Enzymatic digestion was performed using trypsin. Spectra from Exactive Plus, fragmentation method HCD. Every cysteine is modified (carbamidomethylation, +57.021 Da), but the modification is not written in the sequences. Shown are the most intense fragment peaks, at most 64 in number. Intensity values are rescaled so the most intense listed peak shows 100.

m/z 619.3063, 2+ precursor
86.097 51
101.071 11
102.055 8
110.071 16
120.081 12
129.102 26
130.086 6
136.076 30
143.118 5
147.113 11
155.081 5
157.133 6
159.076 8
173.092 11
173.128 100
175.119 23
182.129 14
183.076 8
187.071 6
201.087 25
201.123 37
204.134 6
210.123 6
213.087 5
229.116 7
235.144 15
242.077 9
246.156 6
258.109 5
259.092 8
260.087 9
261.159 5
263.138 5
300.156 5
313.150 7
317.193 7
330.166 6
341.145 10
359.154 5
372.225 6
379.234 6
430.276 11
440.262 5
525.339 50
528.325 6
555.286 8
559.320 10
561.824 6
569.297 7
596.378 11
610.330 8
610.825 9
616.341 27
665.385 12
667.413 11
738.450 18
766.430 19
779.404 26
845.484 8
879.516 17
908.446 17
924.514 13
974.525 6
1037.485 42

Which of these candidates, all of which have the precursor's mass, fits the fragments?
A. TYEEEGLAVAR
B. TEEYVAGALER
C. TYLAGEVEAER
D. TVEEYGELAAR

TVEEYGELAAR, listed as D. A count of matched b and y ions gives 2 for A, 2 for B, 1 for C and 11 for D.

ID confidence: near certain
What each peak is:
a(2): 173.128
L/I immonium: 86.097
y(9): 1037.485
b(2): 201.123
Y immonium: 136.076
y(6): 616.341
y(7): 779.404
y(1): 175.119
y(8): 908.446
y(4): 430.276
y(5): 559.320
E immonium: 102.055
internal GE-CO: 159.076
internal EE: 259.092
y(3): 317.193
internal VE: 229.116
internal GE: 187.071
b(3): 330.166
y(2): 246.156
internal GEL: 300.156
Another precursor seems to contribute: EALDAAAAPPIAK, 2+, precursor 619.34. Ions: y(1) 147.113, b(2) 201.087, y(5) 525.339, y(6) 596.378, y(7) 667.413, y(8) 738.450, y(10) 924.514